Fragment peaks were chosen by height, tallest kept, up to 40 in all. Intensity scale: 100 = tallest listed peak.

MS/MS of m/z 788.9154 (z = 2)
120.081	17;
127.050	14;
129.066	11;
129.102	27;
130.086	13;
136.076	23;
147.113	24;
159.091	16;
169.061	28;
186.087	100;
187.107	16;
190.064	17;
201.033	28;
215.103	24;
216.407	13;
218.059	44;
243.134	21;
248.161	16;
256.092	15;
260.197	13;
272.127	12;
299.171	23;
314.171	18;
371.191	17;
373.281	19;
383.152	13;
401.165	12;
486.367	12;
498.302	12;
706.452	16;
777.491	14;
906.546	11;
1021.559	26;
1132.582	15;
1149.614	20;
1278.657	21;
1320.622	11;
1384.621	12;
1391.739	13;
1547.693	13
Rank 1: GQLEQDEAGYILLK - very strong
Cleavages seen: 10 of 13; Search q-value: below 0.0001; Protein: Thioredoxin reductase (QR46_0434, A0A132NZT6); Location: 253-266; Observed mass: 1575.816 Da; Residues the ladder does not order: G1-Q2, D6-E7, G9-Y10
Peaks accounted for:
int AG	129.066
y1-H2O	129.102
y1-NH3	130.086
imm. Y	136.076
y1	147.113
b2-NH3	169.061
b2	186.087
int LE	243.134
y2	260.197
b3	299.171
int QLE	371.191
y3	373.281
y4	486.367
y6	706.452
y7	777.491
y9	1021.559
y10-NH3	1132.582
y10	1149.614
y11	1278.657
y12	1391.739

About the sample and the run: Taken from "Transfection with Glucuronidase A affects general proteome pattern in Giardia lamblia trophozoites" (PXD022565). The biological source of the sample is Giardia duodenalis assemblage B. Experimental condition: strain: WBC6; material: trophozoites; genotype: wild type (untransfected); medium: modified TYI-S-33. The sample was digested using trypsin. Run on Q Exactive HF, fragmented with HCD.